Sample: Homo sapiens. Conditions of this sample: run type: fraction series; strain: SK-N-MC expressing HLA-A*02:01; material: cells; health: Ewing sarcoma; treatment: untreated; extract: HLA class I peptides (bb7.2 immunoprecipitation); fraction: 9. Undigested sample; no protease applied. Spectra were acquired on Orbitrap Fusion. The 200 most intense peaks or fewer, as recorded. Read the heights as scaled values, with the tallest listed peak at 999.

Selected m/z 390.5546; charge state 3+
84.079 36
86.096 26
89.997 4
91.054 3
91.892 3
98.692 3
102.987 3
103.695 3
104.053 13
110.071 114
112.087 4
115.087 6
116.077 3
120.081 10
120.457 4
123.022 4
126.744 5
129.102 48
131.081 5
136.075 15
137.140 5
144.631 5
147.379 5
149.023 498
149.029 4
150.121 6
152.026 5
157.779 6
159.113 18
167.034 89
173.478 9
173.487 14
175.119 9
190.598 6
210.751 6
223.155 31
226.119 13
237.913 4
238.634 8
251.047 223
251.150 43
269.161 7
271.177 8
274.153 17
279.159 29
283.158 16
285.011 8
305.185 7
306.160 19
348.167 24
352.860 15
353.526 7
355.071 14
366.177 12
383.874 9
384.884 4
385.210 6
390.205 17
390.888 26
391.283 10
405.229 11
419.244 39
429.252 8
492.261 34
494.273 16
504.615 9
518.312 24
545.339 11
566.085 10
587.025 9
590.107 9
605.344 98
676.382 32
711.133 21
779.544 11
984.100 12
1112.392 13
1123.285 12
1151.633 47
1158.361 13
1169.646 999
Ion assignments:
L/I immonium 86.096
M immonium 104.053
H immonium 110.071
R-NH3 immonium 112.087
a2 223.155
b4-H2O²⁺ 238.634
b2 251.150
y2-NH3 271.177
b5-H2O²⁺ 274.153
b5²⁺ 283.158
b3-H2O 348.167
b3 366.177
y3 419.244
b4 494.273
y4 518.312
y5 605.344
y6 676.382
parent 1169.646
Ranking:
  HLDKASVMRL (99%)
Modifications: none; Precursor error: +2.8 ppm; Intensity explained: 51%; Bonds covered: 6 of 9; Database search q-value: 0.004; Protein match: Hypoxia-inducible factor 1-alpha (HIF1A, Q16665); Protein positions: 53-62; Measured neutral mass: 1168.642 Da; Residues whose order the peaks leave open: H1-L2, M8-L10